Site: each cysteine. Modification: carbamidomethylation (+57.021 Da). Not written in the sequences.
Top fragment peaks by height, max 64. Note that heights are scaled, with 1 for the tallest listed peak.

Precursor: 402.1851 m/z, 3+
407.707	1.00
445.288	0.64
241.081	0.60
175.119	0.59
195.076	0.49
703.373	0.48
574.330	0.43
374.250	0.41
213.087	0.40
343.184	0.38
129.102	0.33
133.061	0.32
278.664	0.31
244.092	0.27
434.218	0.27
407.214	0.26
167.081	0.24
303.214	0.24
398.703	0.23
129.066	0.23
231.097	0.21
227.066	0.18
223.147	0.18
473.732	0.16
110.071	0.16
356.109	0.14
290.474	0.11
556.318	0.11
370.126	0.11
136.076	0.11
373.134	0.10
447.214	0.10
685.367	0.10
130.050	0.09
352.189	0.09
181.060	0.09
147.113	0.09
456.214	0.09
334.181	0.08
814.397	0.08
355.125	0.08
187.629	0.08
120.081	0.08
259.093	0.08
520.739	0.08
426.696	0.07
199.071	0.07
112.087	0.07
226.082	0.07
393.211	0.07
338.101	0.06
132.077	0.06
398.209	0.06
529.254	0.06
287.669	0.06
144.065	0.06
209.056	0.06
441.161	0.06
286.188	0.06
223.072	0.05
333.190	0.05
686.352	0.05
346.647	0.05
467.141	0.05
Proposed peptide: EEDQEEAAKR
Certainty: very high
Other contenders: none found
Precursor error: -2.7 ppm | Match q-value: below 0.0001 | Species: Mus musculus | Neutral mass: 1203.533 Da | Residues the ladder does not order: D3-Q4
Labelled peaks: {"y1 +R": 175.119, "y2 +K": 303.214, "y3 +A": 374.250, "y3^2": 187.629, "y4 +A": 445.288, "y4^2": 223.147, "y5 +E": 574.330, "y5^2": 287.669, "y6 +E": 703.373, "y6^2": 352.189, "y8^2 +DQ": 473.732, "b2 +EE": 259.093, "y2-NH3": 286.188, "y5-H2O": 556.318, "y5-H2O^2": 278.664, "y6-H2O": 685.367, "y6-NH3": 686.352, "y6-H2O^2": 343.184, "y7-NH3": 814.397, "y7-H2O^2": 407.214, "y7-NH3^2": 407.707, "y9-H2O^2": 529.254, "b2-H2O": 241.081, "b3-H2O": 356.109, "a2": 231.097, "int. DQ": 244.092, "int. EDQ-H2O": 355.125, "int. EDQ": 373.134, "imm. R-NH3": 112.087}

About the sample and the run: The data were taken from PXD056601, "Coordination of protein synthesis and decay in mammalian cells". The sample derives from Mus musculus. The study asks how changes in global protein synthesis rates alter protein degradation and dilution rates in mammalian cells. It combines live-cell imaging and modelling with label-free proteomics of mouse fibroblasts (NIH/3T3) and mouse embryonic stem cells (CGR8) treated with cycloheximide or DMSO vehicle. The digestion used trypsin. Fragmentation by HCD; spectra measured on Orbitrap Exploris 480.